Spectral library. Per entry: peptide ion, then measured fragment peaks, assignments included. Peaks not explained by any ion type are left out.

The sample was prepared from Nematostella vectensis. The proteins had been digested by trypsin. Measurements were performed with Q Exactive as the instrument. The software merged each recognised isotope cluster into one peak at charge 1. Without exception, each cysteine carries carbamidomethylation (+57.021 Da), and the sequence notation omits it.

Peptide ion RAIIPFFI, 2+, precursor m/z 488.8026
120.081; I=100.0 [imm(F)]
698.433; I=47.2 [b6]
86.097; I=46.6 [imm(L/I)]
670.439; I=23.1 [a6]
70.066; I=18.4 [imm(P)]
279.171; I=17.5 [y2]
454.310; I=15.8 [b4]
132.102; I=15.7 [y1]
276.186; I=8.8 [b5²⁺]
426.317; I=4.9 [a4]
845.509; I=3.0 [b7]
Certainty: fairly confident

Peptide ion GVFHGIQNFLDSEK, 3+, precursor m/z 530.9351
120.081; I=100.0 [imm(F)]
591.299; I=37.0 [y5]
129.102; I=35.7 [a2]
478.214; I=30.4 [y4]
110.072; I=26.3 [imm(H)]
853.427; I=19.4 [b8]
583.335; I=19.2 [a6]
363.187; I=19.1 [y3]
611.331; I=14.7 [b6]
739.386; I=11.7 [b7]
147.113; I=11.5 [y1]
738.362; I=7.7 [y6]
130.086; I=7.3 [y1-NH3]
852.411; I=7.3 [y7]
498.249; I=6.5 [b5]
157.098; I=6.5 [b2]
308.172; I=6.0 [int. HGI]
258.145; I=5.5 [y2-H2O]
441.222; I=4.3 [b4]
Certainty: confident